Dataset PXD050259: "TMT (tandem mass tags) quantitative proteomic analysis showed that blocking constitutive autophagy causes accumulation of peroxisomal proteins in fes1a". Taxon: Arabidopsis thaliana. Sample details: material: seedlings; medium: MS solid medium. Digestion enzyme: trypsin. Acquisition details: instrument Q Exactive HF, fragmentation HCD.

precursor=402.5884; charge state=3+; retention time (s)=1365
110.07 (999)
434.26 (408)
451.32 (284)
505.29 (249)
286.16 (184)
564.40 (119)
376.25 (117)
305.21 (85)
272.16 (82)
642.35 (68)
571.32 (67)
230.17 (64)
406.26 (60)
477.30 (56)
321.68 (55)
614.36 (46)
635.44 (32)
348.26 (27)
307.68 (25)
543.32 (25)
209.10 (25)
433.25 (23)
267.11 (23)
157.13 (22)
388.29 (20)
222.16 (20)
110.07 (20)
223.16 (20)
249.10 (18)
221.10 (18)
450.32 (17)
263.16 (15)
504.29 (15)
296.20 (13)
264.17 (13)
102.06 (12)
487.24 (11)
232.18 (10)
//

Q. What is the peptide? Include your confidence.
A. TIGLWALK(+304.21)
Certainty: highly likely

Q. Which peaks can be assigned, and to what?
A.
451.32,y(1)
564.40,y(2)
635.44,y(3)
272.16,b(3)
571.32,b(5)
642.35,b(6)
305.21,intact tag

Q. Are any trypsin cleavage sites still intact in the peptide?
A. The peptide contains none.

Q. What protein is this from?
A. Probable mitochondrial saccharopine dehydrogenase-like oxidoreductase At5g39410 (At5g39410, Q8LGI2), residues 241 to 248 (other genes whose proteins hold it: 3).